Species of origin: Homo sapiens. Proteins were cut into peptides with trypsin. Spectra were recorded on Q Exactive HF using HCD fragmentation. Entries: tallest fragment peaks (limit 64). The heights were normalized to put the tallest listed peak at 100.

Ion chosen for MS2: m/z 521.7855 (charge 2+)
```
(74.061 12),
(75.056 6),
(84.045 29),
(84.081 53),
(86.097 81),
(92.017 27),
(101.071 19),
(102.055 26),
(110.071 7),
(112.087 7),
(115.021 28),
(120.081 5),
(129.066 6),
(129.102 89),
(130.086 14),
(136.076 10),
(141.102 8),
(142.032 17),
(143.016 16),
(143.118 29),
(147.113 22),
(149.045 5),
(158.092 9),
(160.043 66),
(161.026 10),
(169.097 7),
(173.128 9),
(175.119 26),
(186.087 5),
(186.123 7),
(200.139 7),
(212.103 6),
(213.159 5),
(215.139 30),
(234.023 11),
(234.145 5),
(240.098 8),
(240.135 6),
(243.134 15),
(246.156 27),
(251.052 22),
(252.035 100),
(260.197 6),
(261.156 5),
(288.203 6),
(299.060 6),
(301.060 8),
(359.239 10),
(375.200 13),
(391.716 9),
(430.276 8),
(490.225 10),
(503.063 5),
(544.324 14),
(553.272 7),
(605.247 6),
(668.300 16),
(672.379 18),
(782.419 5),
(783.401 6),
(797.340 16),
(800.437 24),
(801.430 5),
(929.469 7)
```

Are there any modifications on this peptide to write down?
None to report.

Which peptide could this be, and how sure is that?
LEQQNAALR
Confidence: near certain

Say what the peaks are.
y1 = 175.12, y2 = 288.20, y3 = 359.24, y4 = 430.28, y5 = 544.32, y6 = 672.38, y7 = 800.44, y8 = 929.47, b2 = 243.13, y1-NH3 = 158.09, y7-NH3 = 783.40, a2 = 215.14, immonium E-H2O = 84.05, immonium L/I = 86.10, immonium Q = 101.07, immonium E = 102.06, immonium R-NH3 = 112.09

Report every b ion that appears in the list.
b2.